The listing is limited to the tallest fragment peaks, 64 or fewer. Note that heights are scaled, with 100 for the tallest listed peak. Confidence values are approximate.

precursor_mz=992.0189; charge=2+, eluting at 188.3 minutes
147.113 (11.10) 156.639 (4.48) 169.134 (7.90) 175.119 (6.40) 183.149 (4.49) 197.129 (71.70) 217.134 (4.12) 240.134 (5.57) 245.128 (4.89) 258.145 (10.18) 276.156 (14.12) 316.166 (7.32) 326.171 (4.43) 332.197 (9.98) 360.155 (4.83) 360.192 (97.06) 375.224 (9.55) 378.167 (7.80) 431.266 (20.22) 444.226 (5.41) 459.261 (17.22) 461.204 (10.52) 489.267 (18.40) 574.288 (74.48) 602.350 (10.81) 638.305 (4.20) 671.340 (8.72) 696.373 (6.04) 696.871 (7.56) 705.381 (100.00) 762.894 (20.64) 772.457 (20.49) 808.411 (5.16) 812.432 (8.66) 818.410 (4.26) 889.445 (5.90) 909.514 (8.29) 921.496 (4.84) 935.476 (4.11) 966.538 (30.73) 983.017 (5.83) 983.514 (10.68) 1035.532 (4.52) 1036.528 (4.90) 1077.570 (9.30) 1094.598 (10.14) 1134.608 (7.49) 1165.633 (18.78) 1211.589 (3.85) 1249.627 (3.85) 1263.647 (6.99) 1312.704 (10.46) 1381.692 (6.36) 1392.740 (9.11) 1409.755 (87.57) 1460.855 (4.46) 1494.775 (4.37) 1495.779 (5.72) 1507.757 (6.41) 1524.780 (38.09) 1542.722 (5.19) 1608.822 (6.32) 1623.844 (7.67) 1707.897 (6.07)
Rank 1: [Delta:H(2)C(2)]-LGYVDPFAQGHGLLNVEK - fairly high, 85%
Modifications: an acetaldehyde adduct on the N-terminus | Precursor mass error: -1.5 ppm | Intensity explained: 91% | Bonds covered: 15 of 17 | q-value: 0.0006 | Protein: Tripeptidyl-peptidase 2 (TppII, Q9V6K1) | Position in protein: 589-606 | Organism: Drosophila melanogaster | Precursor neutral mass: 1982.023 Da
Assignments: y(1) = 147.11 | a(2) = 169.13 | b(2) = 197.13 | internal PF-CO = 217.13 | internal PF = 245.13 | y(2)-H2O = 258.15 | y(2) = 276.16 | internal PFA = 316.17 | a(3) = 332.20 | internal DPF = 360.16 | b(3) = 360.19 | y(3) = 375.22 | internal YVD = 378.17 | a(4) = 431.27 | internal PFAQ = 444.23 | b(4) = 459.26 | y(4) = 489.27 | b(5) = 574.29 | y(5) = 602.35 | internal PFAQGH = 638.31 | b(6) = 671.34 | y(13)-H2O++ = 696.37 | y(13)-NH3++ = 696.87 | y(13)++ = 705.38 | y(14)++ = 762.89 | y(7) = 772.46 | y(15)++ = 812.43 | b(7) = 818.41 | b(8) = 889.45 | y(8) = 909.51 | y(9) = 966.54 | precursor-H2O++ = 983.02 | precursor-NH3++ = 983.51 | y(10)-NH3 = 1077.57 | y(10) = 1094.60 | y(11) = 1165.63 | b(11) = 1211.59 | y(12) = 1312.70 | b(13) = 1381.69 | y(13)-NH3 = 1392.74 | y(13) = 1409.76 | b(14) = 1494.78 | b(14) isotope = 1495.78 | y(14)-NH3 = 1507.76 | y(14) = 1524.78 | b(15) = 1608.82 | y(15) = 1623.84 | b(16) = 1707.90

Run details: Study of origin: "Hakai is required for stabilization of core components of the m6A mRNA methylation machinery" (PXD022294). Sample species: Drosophila melanogaster. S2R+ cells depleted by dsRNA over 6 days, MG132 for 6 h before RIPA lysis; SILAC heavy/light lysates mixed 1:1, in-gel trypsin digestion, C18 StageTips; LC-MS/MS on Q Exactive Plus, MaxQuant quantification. Sample conditions: strain: S2R+; material: cells; genotype: control knockdown (lacZ dsRNA). Digestion protease: trypsin. Spectra were recorded on Q Exactive Plus using HCD fragmentation.